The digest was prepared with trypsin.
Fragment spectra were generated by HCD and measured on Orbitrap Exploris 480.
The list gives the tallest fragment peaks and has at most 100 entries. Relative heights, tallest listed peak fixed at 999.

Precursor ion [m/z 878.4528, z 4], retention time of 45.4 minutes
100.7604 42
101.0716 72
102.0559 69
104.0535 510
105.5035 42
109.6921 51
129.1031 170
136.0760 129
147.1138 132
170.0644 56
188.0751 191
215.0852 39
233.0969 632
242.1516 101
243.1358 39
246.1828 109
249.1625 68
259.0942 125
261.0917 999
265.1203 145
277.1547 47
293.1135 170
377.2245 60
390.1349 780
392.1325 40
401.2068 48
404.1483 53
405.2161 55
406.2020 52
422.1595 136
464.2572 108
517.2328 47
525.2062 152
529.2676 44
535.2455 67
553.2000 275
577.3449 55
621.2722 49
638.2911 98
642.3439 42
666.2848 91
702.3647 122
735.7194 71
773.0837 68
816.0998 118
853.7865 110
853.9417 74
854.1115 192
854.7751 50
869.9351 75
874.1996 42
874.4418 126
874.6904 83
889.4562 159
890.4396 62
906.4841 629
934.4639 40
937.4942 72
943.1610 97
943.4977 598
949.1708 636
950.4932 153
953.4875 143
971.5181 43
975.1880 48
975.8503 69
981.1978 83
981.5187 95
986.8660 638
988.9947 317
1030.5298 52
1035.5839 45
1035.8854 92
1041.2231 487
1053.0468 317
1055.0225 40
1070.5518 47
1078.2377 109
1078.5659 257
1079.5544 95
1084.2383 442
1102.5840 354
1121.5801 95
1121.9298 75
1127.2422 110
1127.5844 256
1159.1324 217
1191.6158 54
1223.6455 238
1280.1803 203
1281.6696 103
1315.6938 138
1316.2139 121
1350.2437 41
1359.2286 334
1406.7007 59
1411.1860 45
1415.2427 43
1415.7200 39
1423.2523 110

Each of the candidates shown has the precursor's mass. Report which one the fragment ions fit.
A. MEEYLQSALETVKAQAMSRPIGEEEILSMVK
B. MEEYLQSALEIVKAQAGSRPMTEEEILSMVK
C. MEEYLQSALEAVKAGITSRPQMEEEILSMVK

B = MEEYLQSALEIVKAQAGSRPMTEEEILSMVK.

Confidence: 0.99
Annotated peaks:
101.0716: Imm-Q
102.0559: Imm-E
104.0535: Imm-M
129.1031: y1-H2O
136.0760: Imm-Y
147.1138: y1
233.0969: a2
242.1516: int LQ
243.1358: int LE
246.1828: y2
249.1625: int YL-CO
259.0942: int EE
261.0917: b2
265.1203: int EY-CO
277.1547: int YL
293.1135: int EY
377.2245: y3
390.1349: b3
401.2068: int SALE
404.1483: int EEY-H2O
405.2161: int YLQ
406.2020: int EYL
422.1595: int EEY
464.2572: y4
525.2062: a4
535.2455: int EEYL
553.2000: b4
577.3449: y5
638.2911: a5
666.2848: b5
702.3647: b19+++
773.0837: y21+++
816.0998: y22+++
853.7865: y23+++
853.9417: y15++
874.1996: prec-NH3++++
889.4562: y16++
906.4841: y25+++
949.1708: y26+++
953.4875: y17++
986.8660: y27+++
988.9947: y18++
1041.2231: y28+++
1053.0468: b19++
1084.2383: y29+++
1102.5840: y20++
1127.2422: y30+++
1127.5844: y30+++ M+1
1159.1324: y21++
1223.6455: y22++
1280.1803: y23++
1315.6938: y24++
1359.2286: y25++
1406.7007: b12
1411.1860: b25++
1423.2523: y26++